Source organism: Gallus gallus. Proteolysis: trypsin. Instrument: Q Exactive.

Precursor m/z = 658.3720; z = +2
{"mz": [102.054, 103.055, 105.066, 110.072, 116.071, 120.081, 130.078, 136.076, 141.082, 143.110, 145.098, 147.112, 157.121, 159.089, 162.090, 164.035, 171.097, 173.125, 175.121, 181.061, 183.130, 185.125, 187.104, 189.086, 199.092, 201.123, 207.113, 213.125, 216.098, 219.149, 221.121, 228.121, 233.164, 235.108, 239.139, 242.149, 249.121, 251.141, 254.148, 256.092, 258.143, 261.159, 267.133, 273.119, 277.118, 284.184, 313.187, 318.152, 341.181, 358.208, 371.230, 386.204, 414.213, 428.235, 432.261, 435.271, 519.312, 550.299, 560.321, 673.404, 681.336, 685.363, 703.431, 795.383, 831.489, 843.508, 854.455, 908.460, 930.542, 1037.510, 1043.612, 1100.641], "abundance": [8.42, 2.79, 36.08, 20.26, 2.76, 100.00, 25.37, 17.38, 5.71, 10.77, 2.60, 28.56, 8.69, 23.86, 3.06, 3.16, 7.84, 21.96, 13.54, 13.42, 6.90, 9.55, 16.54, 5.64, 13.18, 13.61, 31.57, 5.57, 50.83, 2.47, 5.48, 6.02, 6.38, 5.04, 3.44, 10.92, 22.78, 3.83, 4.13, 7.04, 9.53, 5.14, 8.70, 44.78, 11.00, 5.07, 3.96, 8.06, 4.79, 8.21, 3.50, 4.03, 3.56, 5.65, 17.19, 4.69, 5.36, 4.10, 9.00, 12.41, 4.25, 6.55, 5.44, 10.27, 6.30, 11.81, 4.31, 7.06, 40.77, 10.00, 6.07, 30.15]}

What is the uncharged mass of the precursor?
Mass (neutral) 1314.729 Da, computed as (m/z − 1.00728) × 2.

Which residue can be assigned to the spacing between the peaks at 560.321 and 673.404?
Taking the difference yields 113.083, in agreement with leucine or isoleucine (L/I), residue mass 113.084.

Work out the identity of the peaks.
147.112 → y1
432.261 → y3
560.321 → y4
673.404 → y5
843.508 → y7
930.542 → y8
1100.641 → y10
216.098 → b2
273.119 → b3
386.204 → b4
256.092 → b3-NH3
358.208 → a4
258.143 → int. GIS
371.230 → int. ISGI
414.213 → int. QWV

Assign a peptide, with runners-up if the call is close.
SQGISGILQWVK [0.99]

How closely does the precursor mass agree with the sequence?
Taking 658.3721 as the calculated m/z, the error equals -0.1 ppm.